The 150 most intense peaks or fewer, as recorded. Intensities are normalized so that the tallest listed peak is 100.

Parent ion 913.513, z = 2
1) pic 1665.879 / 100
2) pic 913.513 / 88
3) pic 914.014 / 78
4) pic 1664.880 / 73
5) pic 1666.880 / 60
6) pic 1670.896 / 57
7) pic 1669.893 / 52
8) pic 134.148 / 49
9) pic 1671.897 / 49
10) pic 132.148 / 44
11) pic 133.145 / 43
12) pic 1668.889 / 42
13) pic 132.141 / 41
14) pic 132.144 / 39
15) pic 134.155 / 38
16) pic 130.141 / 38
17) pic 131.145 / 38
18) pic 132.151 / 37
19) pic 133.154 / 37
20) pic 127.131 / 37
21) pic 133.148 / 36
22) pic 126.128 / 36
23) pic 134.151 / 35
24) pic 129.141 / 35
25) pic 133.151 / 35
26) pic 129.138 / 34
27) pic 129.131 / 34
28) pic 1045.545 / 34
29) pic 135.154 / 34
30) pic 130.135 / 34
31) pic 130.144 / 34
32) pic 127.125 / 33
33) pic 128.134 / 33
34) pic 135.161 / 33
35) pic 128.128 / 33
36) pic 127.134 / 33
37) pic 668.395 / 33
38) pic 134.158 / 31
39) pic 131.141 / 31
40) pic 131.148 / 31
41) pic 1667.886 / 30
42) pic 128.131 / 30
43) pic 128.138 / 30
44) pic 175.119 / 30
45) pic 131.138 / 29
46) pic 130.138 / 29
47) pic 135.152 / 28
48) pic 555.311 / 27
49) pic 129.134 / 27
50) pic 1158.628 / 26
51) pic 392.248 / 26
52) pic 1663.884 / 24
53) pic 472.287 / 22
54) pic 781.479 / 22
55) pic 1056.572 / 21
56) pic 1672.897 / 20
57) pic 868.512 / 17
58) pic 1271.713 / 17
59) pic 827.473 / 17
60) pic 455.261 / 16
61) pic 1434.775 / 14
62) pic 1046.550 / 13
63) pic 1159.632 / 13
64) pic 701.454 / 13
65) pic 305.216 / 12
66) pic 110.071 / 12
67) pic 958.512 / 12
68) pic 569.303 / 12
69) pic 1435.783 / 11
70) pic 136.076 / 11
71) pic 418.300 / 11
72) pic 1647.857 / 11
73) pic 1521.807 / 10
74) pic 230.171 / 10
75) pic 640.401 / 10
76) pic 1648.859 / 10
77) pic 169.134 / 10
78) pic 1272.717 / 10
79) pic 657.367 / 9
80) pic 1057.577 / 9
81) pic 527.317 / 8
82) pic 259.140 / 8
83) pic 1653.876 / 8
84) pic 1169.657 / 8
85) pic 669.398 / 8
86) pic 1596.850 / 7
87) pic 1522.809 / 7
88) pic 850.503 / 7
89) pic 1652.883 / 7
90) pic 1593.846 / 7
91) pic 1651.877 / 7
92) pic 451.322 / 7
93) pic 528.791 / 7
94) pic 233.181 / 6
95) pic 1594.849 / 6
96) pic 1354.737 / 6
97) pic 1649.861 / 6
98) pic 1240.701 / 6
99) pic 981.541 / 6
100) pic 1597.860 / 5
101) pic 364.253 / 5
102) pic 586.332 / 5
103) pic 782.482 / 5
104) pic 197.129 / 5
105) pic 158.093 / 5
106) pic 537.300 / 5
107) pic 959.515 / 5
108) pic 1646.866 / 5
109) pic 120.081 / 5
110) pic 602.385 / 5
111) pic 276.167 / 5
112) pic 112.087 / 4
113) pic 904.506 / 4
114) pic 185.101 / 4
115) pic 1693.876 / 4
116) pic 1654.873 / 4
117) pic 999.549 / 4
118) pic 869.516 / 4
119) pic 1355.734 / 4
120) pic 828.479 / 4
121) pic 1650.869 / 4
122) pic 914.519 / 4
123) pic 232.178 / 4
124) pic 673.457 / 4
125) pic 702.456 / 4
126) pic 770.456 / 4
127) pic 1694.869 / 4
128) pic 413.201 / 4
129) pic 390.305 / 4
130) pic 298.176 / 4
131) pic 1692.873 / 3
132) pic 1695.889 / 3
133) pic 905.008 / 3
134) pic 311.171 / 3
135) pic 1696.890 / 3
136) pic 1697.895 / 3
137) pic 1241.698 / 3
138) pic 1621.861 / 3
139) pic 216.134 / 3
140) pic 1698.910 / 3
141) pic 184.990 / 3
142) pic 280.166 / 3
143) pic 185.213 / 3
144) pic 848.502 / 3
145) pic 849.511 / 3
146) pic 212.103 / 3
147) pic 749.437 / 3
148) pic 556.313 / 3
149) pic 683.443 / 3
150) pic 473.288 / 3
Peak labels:
| m/z | ion |
|---|---|
| 175.119 | y_1 +R |
| 276.167 | y_2 +T |
| 472.287 | y_4 +PV |
| 586.332 | y_5 +N |
| 657.367 | y_6 +A |
| 770.456 | y_7 +I |
| 827.473 | y_8 +G |
| 958.512 | y_9 +M |
| 1045.545 | y_10 +S |
| 1158.628 | y_11 +L |
| 1271.713 | y_12 +L |
| 1434.775 | y_13 +Y |
| 392.248 | b_1 +[+304.2071]-S |
| 555.311 | b_2 +Y |
| 668.395 | b_3 +L |
| 781.479 | b_4 +L |
| 868.512 | b_5 +S |
| 999.549 | b_6 +M |
| 1056.572 | b_7 +G |
| 1169.657 | b_8 +I |
| 1240.701 | b_9 +A |
| 1354.737 | b_10 +N |
| 158.093 | y_1-NH3 |
| 259.140 | y_2-NH3 |
| 455.261 | y_4-NH3 |
| 569.303 | y_5-NH3 |
| 537.300 | b_2-H2O |
| 850.503 | b_5-H2O |
| 981.541 | b_6-H2O |
| 364.253 | a_1 |
| 527.317 | a_2 |
| 640.401 | a_3 |
| 904.506 | precursor-H2O^2 |
| 913.513 | precursor^2 |
| 169.134 | internal PV-CO |
| 197.129 | internal PV |
| 212.103 | internal NP |
| 280.166 | internal PVT-H2O |
| 298.176 | internal PVT |
| 311.171 | internal NPV |
| 112.087 | immonium R-NH3 |
| 136.076 | immonium Y |
| 305.216 | cleaved tag |
| 126.128 | reporter ion |
| 127.125 | reporter ion |
| 127.131 | reporter ion |
| 127.134 | reporter ion |
| 128.128 | reporter ion |
| 128.131 | reporter ion |
| 128.134 | reporter ion |
| 128.138 | reporter ion |
| 129.131 | reporter ion |
| 129.134 | reporter ion |
| 129.138 | reporter ion |
| 129.141 | reporter ion |
| 130.135 | reporter ion |
| 130.138 | reporter ion |
| 130.141 | reporter ion |
| 130.144 | reporter ion |
| 131.138 | reporter ion |
| 131.141 | reporter ion |
| 131.145 | reporter ion |
| 131.148 | reporter ion |
| 132.141 | reporter ion |
| 132.144 | reporter ion |
| 132.148 | reporter ion |
| 132.151 | reporter ion |
| 133.145 | reporter ion |
| 133.148 | reporter ion |
| 133.151 | reporter ion |
| 133.154 | reporter ion |
| 134.148 | reporter ion |
| 134.151 | reporter ion |
| 134.155 | reporter ion |
| 134.158 | reporter ion |
| 135.152 | reporter ion |
| 135.154 | reporter ion |
| 135.161 | reporter ion |
| 473.288 | y_4+i |
| 556.313 | b_2+i |
| 669.398 | b_3+i |
| 782.482 | b_4+i |
| 828.479 | y_8+i |
| 869.516 | b_5+i |
| 905.008 | precursor-H2O^2+i |
| 914.014 | precursor^2+i |
| 914.519 | precursor^2+2i |
| 959.515 | y_9+i |
| 1046.550 | y_10+i |
| 1057.577 | b_7+i |
| 1159.632 | y_11+i |
| 1241.698 | b_9+i |
| 1272.717 | y_12+i |
| 1355.734 | b_10+i |
| 1435.783 | y_13+i |
Interpretation: [+304.2071]-SYLLSMGIANPVTR (very high)
Mods: a TMTpro tag on the N-terminus | Bond coverage: 12 of 13 | Neutral mass: 1825.011 Da

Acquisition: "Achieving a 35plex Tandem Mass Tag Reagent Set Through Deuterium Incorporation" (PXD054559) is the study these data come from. Organism of origin: Homo sapiens. Sample conditions: material: cells. Digestion enzyme: trypsin. Fragmentation type: HCD.